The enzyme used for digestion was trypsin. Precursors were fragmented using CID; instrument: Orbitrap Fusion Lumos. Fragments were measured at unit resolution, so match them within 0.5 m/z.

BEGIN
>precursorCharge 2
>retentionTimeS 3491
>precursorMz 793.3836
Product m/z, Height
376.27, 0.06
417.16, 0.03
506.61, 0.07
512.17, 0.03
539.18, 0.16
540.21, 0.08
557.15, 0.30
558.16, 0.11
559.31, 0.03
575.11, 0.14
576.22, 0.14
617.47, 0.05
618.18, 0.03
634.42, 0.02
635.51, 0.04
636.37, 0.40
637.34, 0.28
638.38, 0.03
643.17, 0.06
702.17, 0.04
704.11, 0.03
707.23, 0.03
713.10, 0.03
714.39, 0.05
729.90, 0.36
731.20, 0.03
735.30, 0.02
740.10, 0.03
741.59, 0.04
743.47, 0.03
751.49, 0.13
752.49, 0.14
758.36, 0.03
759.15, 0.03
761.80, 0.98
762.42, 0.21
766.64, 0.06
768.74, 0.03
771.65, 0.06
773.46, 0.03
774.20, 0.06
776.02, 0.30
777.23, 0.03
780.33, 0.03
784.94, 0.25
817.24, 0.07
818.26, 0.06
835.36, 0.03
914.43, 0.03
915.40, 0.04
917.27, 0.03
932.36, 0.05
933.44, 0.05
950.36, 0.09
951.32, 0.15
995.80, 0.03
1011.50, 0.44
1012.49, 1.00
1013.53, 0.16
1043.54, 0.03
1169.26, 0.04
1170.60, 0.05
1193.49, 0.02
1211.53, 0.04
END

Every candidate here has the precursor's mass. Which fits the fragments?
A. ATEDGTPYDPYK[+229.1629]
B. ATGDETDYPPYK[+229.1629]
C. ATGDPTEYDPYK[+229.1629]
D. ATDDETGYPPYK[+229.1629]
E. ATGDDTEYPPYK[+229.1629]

A; ATEDGTPYDPYK[+229.1629]. b and y ions with a match: 16 for A, 10 for B, 10 for C, 6 for D and 6 for E.

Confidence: confident, 99%
Labelled peaks:
- y1, 376.27
- b4, 417.16
- y2, 539.18
- y2 13C, 540.21
- b6-H2O or y7 2+, 557.15
- b6, 575.11
- y3, 636.37
- y4, 751.49
- b8-H2O, 817.24
- b8, 835.36
- y5, 914.43
- b9-H2O, 932.36
- b9, 950.36
- y6, 1011.50